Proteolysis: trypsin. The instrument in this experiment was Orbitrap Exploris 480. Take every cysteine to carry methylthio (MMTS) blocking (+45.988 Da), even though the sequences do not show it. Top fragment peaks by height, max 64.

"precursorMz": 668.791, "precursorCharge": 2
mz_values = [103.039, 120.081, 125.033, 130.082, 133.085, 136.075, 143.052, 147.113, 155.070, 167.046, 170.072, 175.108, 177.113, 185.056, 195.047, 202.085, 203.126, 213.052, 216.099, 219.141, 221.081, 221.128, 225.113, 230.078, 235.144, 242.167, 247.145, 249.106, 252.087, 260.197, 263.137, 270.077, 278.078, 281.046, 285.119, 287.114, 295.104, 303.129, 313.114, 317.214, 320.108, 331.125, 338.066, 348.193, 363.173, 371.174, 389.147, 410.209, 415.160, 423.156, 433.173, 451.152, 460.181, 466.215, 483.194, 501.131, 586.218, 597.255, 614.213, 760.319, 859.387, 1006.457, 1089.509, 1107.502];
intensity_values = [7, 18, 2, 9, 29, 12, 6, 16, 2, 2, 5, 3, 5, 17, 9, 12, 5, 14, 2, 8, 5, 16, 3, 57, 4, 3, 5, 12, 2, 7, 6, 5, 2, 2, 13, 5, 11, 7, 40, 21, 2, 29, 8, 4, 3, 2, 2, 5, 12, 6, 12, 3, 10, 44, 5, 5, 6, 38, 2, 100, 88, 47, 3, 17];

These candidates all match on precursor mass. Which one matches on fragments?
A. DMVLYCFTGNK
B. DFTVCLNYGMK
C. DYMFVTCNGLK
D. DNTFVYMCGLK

D, which is DNTFVYMCGLK.

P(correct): 99%
Matched peaks:
* 147.113 = y1 +K
* 260.197 = y2 +L
* 466.215 = y4 +CG
* 597.255 = y5 +M
* 760.319 = y6 +Y
* 859.387 = y7 +V
* 1006.457 = y8 +F
* 1107.502 = y9 +T
* 230.078 = b2 +DN
* 331.125 = b3 +T
* 213.052 = b2-NH3
* 313.114 = b3-H2O
* 460.181 = b4-H2O
* 202.085 = a2
* 303.129 = a3
* 216.099 = int. NT
* 235.144 = int. VY-CO
* 247.145 = int. FV
* 263.137 = int. VY
* 281.046 = int. MC
* 320.108 = int. CGL
* 338.066 = int. MCG
* 348.193 = int. TFV
* 410.209 = int. FVY
* 451.152 = int. MCGL
* 501.131 = int. YMCG
* 120.081 = F immonium
* 136.075 = Y immonium